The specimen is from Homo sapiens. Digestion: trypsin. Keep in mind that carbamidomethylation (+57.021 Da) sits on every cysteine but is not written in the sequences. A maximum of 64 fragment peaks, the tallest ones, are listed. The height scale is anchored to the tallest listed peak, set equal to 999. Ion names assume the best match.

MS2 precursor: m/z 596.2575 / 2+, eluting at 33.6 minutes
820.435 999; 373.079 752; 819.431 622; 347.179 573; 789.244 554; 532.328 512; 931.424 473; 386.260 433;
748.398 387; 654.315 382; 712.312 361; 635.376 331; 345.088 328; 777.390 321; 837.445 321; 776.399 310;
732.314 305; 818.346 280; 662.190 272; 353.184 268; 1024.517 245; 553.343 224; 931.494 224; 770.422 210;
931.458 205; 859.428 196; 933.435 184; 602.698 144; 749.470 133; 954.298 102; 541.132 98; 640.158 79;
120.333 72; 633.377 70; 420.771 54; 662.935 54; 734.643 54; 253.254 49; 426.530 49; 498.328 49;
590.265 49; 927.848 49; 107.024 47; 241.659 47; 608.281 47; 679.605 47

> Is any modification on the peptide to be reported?
Yes, it has phosphorylation on Y1.

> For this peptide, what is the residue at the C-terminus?
Arginine, written R.

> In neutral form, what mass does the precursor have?
1190.500 Da, found by subtracting 1.00728 from the m/z and multiplying the difference by 2.

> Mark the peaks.
* 345.088 = a2+
* 373.079 = b2+
* 532.328 = y4+
* 541.132 = b4-H2O+
* 633.377 = y5+
* 748.398 = y6+
* 789.244 = b6-H2O+
* 819.431 = y7+
* 931.458 = y8-NH3+

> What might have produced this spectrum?
Y[+79.9663]EADTFLPR
How sure: 0.99